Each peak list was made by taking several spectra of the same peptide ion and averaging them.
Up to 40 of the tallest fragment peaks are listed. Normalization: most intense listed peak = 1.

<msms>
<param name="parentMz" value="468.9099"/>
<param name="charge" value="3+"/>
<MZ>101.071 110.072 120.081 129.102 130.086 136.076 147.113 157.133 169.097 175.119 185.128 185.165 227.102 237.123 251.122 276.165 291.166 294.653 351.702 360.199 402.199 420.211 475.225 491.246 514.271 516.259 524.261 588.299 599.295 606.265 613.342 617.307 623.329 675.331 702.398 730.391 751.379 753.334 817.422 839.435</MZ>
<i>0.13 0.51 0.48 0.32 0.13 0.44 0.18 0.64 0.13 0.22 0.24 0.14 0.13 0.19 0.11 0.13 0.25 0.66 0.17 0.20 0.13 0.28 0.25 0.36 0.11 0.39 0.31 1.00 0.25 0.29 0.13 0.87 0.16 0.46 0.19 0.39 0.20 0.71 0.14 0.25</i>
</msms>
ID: MRLN[+0.9840]TLSPAEGSK (0.99)
Calculated monoisotopic mass: 1403.7079 Da | Bond coverage: 8 of 12 | Protein: Large ribosomal subunit protein uL15 (rplO, P02413) | Position in protein: 1-13 | Organism: Escherichia coli | Residues whose order the peaks leave open: M1-N4, G11-S12
Fragment annotation: y1-H2O 129.10, y1-NH3 130.09, y1 147.11, internal PA 169.10, y5-H2O^2 237.12, y3 291.17, y6^2 294.65, y4-H2O 402.20, y4 420.21, y5 491.25, b4 516.26, y6 588.30, b5-H2O 599.30, b5 617.31, y7 675.33, a6 702.40, b6 730.39, b7 817.42

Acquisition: Sampled organism(s): Escherichia coli. Frag. method: HCD.